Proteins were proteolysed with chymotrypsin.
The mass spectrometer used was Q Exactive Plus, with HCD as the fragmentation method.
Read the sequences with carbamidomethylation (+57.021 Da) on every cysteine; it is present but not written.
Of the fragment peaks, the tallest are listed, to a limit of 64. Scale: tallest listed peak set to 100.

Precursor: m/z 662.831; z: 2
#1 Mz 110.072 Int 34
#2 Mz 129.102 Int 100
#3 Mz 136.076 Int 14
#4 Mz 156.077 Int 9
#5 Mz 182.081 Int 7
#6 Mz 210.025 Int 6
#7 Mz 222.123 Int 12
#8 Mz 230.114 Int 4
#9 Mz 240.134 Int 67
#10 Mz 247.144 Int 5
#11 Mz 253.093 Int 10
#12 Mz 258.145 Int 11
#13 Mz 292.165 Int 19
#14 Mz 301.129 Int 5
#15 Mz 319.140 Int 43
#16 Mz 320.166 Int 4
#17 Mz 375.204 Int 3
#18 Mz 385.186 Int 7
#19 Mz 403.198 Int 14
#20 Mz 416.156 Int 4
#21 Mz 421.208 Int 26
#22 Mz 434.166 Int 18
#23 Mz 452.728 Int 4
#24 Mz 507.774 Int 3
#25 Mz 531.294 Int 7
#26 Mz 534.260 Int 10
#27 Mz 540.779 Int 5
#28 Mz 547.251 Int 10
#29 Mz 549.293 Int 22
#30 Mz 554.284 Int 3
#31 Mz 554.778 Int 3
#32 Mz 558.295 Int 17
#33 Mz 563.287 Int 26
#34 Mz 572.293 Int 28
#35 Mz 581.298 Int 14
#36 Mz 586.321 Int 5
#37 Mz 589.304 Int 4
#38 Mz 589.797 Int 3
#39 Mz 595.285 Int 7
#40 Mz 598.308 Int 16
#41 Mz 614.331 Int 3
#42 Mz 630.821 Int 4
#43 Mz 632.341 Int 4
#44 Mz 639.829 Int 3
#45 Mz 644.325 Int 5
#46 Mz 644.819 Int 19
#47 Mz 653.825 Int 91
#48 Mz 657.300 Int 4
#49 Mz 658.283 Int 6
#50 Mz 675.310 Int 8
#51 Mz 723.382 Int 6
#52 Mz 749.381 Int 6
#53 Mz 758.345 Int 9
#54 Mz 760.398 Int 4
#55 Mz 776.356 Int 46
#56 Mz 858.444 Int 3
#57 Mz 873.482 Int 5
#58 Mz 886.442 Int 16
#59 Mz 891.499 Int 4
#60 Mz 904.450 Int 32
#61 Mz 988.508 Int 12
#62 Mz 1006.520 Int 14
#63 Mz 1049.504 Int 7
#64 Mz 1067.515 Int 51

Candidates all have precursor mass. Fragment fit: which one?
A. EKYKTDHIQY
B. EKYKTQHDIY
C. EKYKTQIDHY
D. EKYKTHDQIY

The answer is EKYKTQIDHY, option C. Matched b and y fragment ions: 12 for A, 13 for B, 16 for C and 12 for D.

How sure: 0.99
Annotation: 110.072 imm H, 136.076 imm Y, 182.081 y1, 230.114 internal TQ, 240.134 b2-H2O, 253.093 internal DH, 258.145 b2, 292.165 internal KY, 301.129 y2-H2O, 319.140 y2, 403.198 b3-H2O, 416.156 y3-H2O, 421.208 b3, 434.166 y3, 452.728 y7++, 531.294 b4-H2O, 534.260 y8++, 547.251 y4, 563.287 b9-H2O++, 572.293 b9++, 589.304 y9-H2O++, 589.797 y9-NH3++, 598.308 y9++, 632.341 b5-H2O, 653.825 p-H2O++, 657.300 y5-H2O, 658.283 y5-NH3, 675.310 y5, 758.345 y6-H2O, 760.398 b6-H2O, 776.356 y6, 873.482 b7-H2O, 886.442 y7-H2O, 891.499 b7, 904.450 y7, 988.508 b8-H2O, 1006.520 b8, 1049.504 y8-H2O, 1067.515 y8